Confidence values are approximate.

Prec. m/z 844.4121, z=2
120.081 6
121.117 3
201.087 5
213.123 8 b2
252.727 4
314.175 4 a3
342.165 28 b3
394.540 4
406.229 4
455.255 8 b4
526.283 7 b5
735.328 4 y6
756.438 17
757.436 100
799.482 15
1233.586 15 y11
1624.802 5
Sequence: [+27.9949]-IAEIAALQDTWDGEK (40%)
Observed mass: 1686.810 Da

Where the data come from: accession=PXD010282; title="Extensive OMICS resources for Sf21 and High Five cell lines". Species listed for the study: Spodoptera frugiperda and Trichoplusia ni. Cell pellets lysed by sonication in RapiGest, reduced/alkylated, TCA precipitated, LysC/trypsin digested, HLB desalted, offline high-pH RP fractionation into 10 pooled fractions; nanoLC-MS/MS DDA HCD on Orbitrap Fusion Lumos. Recorded for this sample: strain: High Five; material: cells; extract: tryptic peptides, high pH reversed-phase prefractionated; method: MaxQuant Andromeda peak list, HCD FTMS. Peptides were produced with trypsin as the protease. Fragment peaks have been charge-reduced to 1+ wherever their charge could be determined.